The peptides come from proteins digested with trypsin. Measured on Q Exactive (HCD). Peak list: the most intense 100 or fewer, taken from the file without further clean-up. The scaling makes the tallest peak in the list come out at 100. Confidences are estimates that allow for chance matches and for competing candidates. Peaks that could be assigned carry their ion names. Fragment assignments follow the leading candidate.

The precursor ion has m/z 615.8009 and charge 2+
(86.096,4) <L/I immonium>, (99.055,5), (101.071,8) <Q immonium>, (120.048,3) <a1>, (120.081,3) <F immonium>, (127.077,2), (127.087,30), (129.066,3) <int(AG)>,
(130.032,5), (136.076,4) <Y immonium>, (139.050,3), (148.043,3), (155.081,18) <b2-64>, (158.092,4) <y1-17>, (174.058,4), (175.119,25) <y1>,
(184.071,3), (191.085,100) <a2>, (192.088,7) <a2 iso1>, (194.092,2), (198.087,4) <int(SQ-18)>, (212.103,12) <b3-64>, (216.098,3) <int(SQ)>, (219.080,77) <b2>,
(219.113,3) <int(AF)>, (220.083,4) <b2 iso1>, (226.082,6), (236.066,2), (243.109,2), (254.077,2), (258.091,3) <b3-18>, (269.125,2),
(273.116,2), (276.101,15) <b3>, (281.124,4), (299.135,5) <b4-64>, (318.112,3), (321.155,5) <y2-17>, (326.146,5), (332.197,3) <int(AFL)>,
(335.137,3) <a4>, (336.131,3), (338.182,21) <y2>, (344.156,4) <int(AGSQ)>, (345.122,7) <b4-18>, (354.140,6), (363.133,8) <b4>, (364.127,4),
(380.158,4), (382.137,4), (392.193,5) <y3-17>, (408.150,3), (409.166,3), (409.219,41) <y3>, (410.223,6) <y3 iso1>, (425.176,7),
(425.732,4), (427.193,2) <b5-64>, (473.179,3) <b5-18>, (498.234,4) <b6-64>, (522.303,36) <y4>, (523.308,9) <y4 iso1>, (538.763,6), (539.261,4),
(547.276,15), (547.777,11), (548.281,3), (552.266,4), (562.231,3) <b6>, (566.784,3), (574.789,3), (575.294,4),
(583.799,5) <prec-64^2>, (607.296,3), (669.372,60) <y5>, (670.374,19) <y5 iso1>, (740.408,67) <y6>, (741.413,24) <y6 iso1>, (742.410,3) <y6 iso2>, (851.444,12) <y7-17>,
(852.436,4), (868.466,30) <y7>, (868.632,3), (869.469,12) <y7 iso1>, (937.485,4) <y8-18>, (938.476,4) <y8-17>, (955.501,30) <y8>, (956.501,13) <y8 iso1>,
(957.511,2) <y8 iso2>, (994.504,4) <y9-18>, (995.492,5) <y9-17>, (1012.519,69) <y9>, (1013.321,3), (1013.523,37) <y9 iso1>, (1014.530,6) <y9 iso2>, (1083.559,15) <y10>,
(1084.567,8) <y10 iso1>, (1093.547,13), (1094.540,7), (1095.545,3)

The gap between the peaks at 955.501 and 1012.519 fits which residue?
Gap: 57.018 | Match: glycine (G) | Residue mass: 57.021

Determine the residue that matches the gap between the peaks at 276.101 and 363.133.
The distance between the peaks is 87.032, which fits the residue mass of serine (S), 87.032.

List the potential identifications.
M[Oxidation]AGSQAFLAYR
Confidence: 99%

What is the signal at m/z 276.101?
At m/z 276.101 the ion is b3, which denotes the first 3 residues (MAG), charge 1+.

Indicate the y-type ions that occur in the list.
y1, y2, y3, y4, y5, y6, y7, y8, y9 and y10.

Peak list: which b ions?
b2, b3, b4 and b6.